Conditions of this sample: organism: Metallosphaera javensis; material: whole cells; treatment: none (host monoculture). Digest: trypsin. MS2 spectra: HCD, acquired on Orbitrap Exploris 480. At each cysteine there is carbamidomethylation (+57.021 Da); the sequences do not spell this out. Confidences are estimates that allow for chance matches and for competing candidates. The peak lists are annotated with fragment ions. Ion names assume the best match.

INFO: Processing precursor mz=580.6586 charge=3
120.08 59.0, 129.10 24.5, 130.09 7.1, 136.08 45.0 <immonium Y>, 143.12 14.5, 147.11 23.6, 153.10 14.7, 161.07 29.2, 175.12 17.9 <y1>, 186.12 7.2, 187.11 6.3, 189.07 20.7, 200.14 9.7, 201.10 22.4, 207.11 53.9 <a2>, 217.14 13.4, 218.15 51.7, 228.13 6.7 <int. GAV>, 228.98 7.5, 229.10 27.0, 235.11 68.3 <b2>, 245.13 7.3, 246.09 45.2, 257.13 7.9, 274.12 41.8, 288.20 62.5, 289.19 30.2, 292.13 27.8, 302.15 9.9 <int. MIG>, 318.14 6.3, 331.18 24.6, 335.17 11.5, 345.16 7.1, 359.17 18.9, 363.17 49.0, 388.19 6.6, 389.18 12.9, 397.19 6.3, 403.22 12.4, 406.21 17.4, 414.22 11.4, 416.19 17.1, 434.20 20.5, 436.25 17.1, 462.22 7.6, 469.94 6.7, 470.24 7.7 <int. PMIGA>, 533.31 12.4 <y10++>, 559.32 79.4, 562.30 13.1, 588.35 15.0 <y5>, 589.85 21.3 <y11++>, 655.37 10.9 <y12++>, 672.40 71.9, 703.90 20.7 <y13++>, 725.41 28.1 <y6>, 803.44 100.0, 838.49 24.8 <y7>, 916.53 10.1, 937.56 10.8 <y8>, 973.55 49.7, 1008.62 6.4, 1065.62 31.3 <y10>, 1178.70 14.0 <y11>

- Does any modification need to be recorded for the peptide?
  Negative.

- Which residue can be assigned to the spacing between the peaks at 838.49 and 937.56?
  Spacing 99.07 -> valine (V), residue mass 99.07.

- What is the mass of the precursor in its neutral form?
  1738.954 Da [(m/z − 1.00728) × 3].

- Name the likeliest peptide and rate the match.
  YAVPMIGAVLHTVNVR
Match confidence: confident, 99%